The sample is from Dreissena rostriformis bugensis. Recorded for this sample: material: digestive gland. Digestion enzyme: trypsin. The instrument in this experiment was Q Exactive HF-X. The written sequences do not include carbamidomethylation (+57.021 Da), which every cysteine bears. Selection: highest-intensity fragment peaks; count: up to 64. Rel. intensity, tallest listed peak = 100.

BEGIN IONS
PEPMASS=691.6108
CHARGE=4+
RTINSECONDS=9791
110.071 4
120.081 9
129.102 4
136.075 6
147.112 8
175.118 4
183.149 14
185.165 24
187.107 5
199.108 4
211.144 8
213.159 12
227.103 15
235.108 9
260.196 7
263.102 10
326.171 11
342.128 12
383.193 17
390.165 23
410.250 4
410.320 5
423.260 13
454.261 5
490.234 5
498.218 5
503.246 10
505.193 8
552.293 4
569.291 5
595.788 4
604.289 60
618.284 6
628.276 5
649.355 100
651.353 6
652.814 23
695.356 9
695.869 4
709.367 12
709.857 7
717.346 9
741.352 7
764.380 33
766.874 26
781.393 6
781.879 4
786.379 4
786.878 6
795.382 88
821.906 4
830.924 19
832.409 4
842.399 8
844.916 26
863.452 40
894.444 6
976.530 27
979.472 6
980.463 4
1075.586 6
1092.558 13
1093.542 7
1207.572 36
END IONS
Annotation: immonium H = 110.07 | immonium F = 120.08 | y1-H2O = 129.10 | immonium Y = 136.08 | y1 = 147.11 | PI-CO internal = 183.15 | VL-CO internal = 185.17 | PE-CO internal = 199.11 | PI internal = 211.14 | VL internal = 213.16 | PE internal = 227.10 | a2 = 235.11 | y2 = 260.20 | b2 = 263.10 | IDP internal = 326.17 | DPE internal = 342.13 | PIDG internal = 383.19 | PEY internal = 390.17 | y3 = 423.26 | b8++ = 490.23 | PEYL internal = 503.25 | DPEY internal = 505.19 | y4 = 552.29 | b10++ = 604.29 | b5 = 628.28 | y5 = 649.36 | b11++ = 652.81 | b12++ = 709.37 | b6 = 741.35 | y6 = 764.38 | b13++ = 766.87 | b14-H2O++ = 786.38 | b14-H2O++ iso1 = 786.88 | b14++ = 795.38 | b7 = 842.40 | b15++ = 844.92 | y7 = 863.45 | b16++ = 894.44 | y8 = 976.53 | b8 = 979.47 | y9 = 1075.59 | b9 = 1092.56 | b10 = 1207.57
Possible sequences: {"DFIDHLTHIDPIDGVVLVDPEYLK": "99%"}
Monoisotopic mass: 2762.4167 Da
Mass error: -0.9 ppm
Intensity explained: 86%
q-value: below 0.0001
Residues the ladder does not order: D1-F2, I3-H5